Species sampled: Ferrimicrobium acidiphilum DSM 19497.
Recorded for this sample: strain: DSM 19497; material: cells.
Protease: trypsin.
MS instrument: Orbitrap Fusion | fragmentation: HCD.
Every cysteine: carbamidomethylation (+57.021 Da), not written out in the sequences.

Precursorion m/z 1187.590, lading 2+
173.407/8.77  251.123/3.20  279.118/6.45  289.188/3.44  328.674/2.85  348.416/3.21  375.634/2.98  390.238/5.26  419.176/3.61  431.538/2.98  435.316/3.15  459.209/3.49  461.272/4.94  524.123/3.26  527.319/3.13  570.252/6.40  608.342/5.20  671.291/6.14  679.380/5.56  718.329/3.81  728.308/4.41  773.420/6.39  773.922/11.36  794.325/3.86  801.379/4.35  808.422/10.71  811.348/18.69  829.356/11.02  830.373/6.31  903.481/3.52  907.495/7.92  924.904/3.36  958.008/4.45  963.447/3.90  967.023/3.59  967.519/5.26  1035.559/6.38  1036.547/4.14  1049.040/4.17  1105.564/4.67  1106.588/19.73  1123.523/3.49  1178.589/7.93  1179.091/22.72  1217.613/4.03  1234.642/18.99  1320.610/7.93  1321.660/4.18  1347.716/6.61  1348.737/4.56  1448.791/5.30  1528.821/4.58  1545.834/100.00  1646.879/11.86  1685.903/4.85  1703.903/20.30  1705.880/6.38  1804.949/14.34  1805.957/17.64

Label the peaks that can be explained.
289.188: y3 +AAK | 390.238: y4 +T | 461.272: y5 +A | 608.342: y6 +F | 679.380: y7 +A | 808.422: y8 +E | 907.495: y9 +V | 1035.559: y10 +Q | 1106.588: y11 +A | 1234.642: y12 +Q | 1347.716: y13 +L | 1448.791: y14 +T | 1545.834: y15 +P | 773.420: y15++ | 1646.879: y16 +T | 1703.903: y17 +G | 1804.949: y18 +T | 967.023: y19++ +Q | 279.118: b2 +FM | 671.291: b5 +YQT | 728.308: b6 +G | 829.356: b7 +T | 1217.613: y12-NH3 | 1528.821: y15-NH3 | 1685.903: y17-H2O | 958.008: y19-H2O++ | 1105.564: y21-NH3++ | 811.348: b7-H2O | 1123.523: b10-NH3 | 251.123: a2 | 1178.589: prec-H2O++ | 1179.091: prec-NH3++ | 773.922: y15++ isotope | 967.519: y19++ isotope | 1805.957: y18 isotope

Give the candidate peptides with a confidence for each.
1. FMYQTGTPTLQAQVEAFATAAK - 0.99

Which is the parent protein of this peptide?
Bacterial extracellular solute-binding protein (FEAC_02050, A0A0D8FX36), residues 448 to 469.